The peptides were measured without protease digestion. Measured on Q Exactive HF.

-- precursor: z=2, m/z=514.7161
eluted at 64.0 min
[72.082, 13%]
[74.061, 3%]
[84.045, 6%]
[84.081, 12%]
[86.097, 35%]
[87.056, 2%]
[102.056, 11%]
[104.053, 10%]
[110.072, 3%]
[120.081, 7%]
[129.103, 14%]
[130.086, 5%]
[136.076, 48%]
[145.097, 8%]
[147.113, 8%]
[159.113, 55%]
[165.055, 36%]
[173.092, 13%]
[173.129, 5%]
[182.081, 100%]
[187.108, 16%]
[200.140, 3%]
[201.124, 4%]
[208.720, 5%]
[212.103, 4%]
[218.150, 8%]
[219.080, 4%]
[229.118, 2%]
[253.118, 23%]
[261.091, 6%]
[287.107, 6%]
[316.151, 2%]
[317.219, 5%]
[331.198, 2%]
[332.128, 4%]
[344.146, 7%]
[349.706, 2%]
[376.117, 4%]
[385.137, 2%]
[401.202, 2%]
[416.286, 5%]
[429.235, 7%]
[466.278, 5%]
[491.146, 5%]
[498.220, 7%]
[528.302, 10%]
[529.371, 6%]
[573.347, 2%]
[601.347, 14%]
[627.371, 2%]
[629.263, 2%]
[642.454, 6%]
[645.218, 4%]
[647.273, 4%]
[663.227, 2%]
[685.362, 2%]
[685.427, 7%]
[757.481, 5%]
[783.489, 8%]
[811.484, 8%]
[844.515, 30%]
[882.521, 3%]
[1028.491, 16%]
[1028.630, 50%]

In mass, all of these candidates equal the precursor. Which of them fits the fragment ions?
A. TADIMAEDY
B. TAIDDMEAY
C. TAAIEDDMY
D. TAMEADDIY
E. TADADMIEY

B.

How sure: 99%
Fragment annotation: a1 (74.061), imm. E-H2O (84.045), imm. L/I (86.097), imm. E (102.056), imm. M (104.053), imm. Y (136.076), a2 (145.097), b2 (173.092), y1 (182.081), y2 (253.118), internal-MEA (332.128), internal-IDD (344.146), internal-DME (376.117), b4 (401.202), internal-DDME (491.146), b5-H2O (498.220), b6-H2O (629.263), b6 (647.273)